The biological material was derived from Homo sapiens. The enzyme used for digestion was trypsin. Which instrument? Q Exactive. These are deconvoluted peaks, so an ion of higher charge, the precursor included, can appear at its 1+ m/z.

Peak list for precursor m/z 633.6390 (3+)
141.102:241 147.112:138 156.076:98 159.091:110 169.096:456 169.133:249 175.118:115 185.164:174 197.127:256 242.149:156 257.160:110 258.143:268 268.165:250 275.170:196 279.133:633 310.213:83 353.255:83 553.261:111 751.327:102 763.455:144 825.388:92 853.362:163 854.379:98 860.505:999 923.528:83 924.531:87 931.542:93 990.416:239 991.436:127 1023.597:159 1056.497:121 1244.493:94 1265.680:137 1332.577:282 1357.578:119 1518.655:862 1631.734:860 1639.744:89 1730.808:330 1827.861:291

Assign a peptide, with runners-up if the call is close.
APVIWDNIHANDYDQK
Certainty: near certain
Other candidates: none

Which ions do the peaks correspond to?
mz,ion
141.102,a2
147.112,y1
159.091,imm W
169.096,b2
169.133,int. PV-CO
197.127,int. PV
257.160,y2-H2O
258.143,y2-NH3
268.165,b3
275.170,y2
310.213,int. PVI
553.261,y4
853.362,y7
990.416,y8
1332.577,y11
1518.655,y12
1631.734,y13
1730.808,y14
1827.861,y15

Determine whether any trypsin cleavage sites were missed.
Missed cleavages: none.

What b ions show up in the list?
b2 and b3.

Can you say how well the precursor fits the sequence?
The deviation from the calculated m/z of 633.6392 is -0.4 ppm.